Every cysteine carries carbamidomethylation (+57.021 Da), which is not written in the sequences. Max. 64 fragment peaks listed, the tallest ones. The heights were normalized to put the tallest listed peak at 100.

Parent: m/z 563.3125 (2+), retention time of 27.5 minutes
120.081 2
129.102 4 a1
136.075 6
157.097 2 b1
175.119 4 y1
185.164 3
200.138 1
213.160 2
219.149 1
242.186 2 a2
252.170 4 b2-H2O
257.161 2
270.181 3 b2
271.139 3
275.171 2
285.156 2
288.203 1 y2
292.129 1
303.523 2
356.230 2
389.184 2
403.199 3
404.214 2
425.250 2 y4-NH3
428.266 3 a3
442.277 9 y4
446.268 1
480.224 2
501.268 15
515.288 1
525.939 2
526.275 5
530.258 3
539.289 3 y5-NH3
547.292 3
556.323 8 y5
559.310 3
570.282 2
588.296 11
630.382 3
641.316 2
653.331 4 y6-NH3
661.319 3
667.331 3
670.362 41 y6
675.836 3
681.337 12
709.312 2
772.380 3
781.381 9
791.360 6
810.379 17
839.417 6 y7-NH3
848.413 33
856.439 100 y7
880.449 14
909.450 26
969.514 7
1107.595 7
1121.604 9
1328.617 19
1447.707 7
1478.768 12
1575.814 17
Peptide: (fo)-KIWNNPGIR
Assignment confidence: moderate, 80%
Competing matches: K(fo)IWNNPGIR, very low, 10%
Positional isomers that this scan does not fully resolve.

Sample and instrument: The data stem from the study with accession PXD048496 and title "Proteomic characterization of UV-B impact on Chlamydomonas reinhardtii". The sample was obtained from Chlamydomonas reinhardtii. Sample details: material: cells, membrane-enriched pellet; treatment: UV-B; time: 16 h; medium: High Salt Medium. Protease: trypsin. MS instrument: Q Exactive HF.